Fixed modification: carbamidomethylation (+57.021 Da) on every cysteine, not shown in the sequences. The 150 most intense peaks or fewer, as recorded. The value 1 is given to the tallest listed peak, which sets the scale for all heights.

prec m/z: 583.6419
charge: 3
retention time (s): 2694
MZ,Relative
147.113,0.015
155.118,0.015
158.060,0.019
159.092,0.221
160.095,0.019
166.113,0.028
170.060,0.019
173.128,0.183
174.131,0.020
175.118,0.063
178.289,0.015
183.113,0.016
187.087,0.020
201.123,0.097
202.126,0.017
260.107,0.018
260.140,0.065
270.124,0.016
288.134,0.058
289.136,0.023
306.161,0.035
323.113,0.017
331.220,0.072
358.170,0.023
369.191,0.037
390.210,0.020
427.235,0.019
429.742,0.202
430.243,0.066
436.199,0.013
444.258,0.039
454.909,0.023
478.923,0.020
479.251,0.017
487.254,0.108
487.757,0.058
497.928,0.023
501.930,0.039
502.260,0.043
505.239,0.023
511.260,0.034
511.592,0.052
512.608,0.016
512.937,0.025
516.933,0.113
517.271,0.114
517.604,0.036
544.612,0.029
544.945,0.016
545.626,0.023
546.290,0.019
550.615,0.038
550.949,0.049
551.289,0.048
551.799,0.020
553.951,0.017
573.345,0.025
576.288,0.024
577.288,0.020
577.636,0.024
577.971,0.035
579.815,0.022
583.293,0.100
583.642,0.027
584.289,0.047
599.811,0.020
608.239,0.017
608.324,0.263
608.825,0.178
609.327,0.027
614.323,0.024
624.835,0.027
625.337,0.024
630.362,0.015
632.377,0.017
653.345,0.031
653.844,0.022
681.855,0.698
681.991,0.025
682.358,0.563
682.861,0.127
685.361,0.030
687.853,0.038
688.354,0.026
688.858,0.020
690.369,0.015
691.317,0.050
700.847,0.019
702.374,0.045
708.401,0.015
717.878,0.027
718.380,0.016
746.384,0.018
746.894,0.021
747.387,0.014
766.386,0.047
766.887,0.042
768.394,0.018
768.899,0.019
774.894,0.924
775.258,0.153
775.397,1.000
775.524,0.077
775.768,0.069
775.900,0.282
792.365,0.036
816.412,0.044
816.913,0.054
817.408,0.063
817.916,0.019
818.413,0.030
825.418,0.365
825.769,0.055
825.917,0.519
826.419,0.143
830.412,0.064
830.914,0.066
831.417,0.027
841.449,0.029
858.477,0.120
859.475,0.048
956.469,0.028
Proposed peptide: VTWFK[+114.0429]DGVEIERR
Posterior probability: 99%
PTMs: a diglycine remnant of ubiquitin on K5 | Theoretical neutral mass: 1747.9006 Da | Precursor mass error: +1.9 ppm | Intensity explained: 81% | Cleavages seen: 9 of 12 | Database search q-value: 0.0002 | Protein match: Titin (Ttn, A2ASS6) | Position in protein: 29779-29791
Identified fragments: 175.118 -> y1, 331.220 -> y2, 166.113 -> y2^2+, 573.345 -> y4, 858.477 -> y7, 429.742 -> y7^2+, 487.254 -> y8^2+, 608.324 -> y9^2+, 681.855 -> y10^2+, 454.909 -> y10^3+, 774.894 -> y11^2+, 516.933 -> y11^3+, 825.418 -> y12^2+, 550.615 -> y12^3+, 201.123 -> b2, 685.361 -> y5-NH3, 841.449 -> y7-NH3, 956.469 -> y8-NH3, 599.811 -> y9-NH3^2+, 766.386 -> y11-NH3^2+, 816.412 -> y12-H2O^2+, 816.913 -> y12-NH3^2+, 183.113 -> b2-H2O, 369.191 -> b3-H2O, 700.847 -> b11-H2O^2+, 173.128 -> a2, 577.636 -> precursor-H2O^3+, 583.642 -> precursor^3+, 260.140 -> internal TW-CO, 270.124 -> internal TW-H2O, 288.134 -> internal TW, 358.170 -> internal K[+114.0429]D, 390.210 -> internal FK[+114.0429], 505.239 -> internal FK[+114.0429]D, 576.288 -> internal WFK[+114.0429], 691.317 -> internal WFK[+114.0429]D, 159.092 -> immonium W, 160.095 -> immonium W 13C, 174.131 -> a2 13C, 202.126 -> b2 13C, 289.136 -> internal TW 13C, 430.243 -> y7^2+ 13C, 487.757 -> y8^2+ 13C, 517.271 -> y11^3+ 13C, 517.604 -> y11^3+ 13C2, 550.949 -> y12^3+ 13C, 551.289 -> y12^3+ 13C2, 577.971 -> precursor-H2O^3+ 13C, 608.825 -> y9^2+ 13C, 609.327 -> y9^2+ 13C2, 682.358 -> y10^2+ 13C, 682.861 -> y10^2+ 13C2, 766.887 -> y11-NH3^2+ 13C, 775.397 -> y11^2+ 13C, 775.900 -> y11^2+ 13C2, 817.408 -> y12-NH3^2+ 13C, 817.916 -> y12-NH3^2+ 13C2, 818.413 -> y12-NH3^2+ 13C3, 825.917 -> y12^2+ 13C, 826.419 -> y12^2+ 13C2, 859.475 -> y7 13C

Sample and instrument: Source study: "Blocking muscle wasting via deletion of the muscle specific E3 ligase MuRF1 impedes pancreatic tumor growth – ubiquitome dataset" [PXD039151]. Source organism: Mus musculus. The sample: material: tibialis anterior muscle (pooled); extract: diGly (K-ε-GG) ubiquitin remnant peptide enrichment. Cleavage enzyme: trypsin. Acquisition: HCD on Orbitrap Fusion Lumos.